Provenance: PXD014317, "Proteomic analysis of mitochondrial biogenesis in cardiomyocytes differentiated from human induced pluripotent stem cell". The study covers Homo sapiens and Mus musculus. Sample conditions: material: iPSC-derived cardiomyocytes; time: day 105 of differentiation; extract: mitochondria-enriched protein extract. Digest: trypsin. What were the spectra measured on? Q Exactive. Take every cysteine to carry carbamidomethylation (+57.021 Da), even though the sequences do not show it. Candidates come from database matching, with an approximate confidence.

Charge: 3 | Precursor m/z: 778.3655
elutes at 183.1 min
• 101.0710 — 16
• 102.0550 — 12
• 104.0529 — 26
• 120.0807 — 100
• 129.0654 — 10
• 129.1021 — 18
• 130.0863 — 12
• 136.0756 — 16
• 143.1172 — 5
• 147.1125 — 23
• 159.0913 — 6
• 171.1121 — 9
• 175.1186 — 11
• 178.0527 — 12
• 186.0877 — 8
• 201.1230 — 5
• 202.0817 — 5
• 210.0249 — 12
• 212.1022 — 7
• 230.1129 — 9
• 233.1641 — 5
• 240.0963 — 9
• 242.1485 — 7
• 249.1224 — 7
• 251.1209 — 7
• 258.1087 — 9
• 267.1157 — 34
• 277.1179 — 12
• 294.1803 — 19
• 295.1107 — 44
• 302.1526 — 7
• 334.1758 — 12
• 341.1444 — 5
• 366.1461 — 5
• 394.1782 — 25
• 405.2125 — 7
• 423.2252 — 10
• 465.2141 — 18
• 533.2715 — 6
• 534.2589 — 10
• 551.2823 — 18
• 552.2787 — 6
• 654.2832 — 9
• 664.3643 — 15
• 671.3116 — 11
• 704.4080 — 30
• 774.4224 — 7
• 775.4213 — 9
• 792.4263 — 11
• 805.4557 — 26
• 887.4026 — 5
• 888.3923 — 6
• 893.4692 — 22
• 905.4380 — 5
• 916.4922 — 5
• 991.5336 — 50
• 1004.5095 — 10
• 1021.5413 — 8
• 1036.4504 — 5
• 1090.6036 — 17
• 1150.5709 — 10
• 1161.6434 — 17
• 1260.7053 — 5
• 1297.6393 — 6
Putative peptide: AGGANSNVFSMFEQTQIQEFK (99%)
Formula: C102H153N27O34S; Theoretical neutral mass: 2332.0794 Da; Error: -2.0 ppm; Intensity explained: 58%; Backbone bonds with an ion: 13 of 20; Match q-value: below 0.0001; Protein: Myosin regulatory light chain 2, ventricular/cardiac muscle isoform (MYL2, P10916); Location: 10-30; Species: Homo sapiens; Observed mass: 2332.075 Da; Order not fixed by the main ion series: A1-G2, A4-V8, F9-M11
Labelled peaks: 120.08: imm(F), 104.05: imm(M), 147.11: y1+, 893.47: y7+, 294.18: y2+, 129.10: y1-H2O+, 551.28: y4+, 465.21: internal VFSM, 101.07: a2+, 664.36: y5+, 277.12: internal FE, 130.09: y1-NH3+, 102.06: imm(E), 334.18: internal VFS, 671.31: b8+, 792.43: y6+, 129.07: b2+, 423.23: y3+, 1150.57: y9+, 1004.51: y8-NH3+, 534.26: y4-NH3+, 240.10: internal EQ-H2O, 654.28: b8-NH3+, 230.11: internal QT, 258.11: internal EQ, 1021.54: y8+, 186.09: b3+, 249.12: internal FE-CO, 242.15: internal QI, 405.21: y3-H2O+, 212.10: internal QT-H2O, 774.42: y6-H2O+, 1297.64: y10+, 533.27: y4-H2O+, 888.39: b10-NH3+, 202.08: internal NS, 366.15: internal FSM, 1036.45: b11+, 887.40: b10-H2O+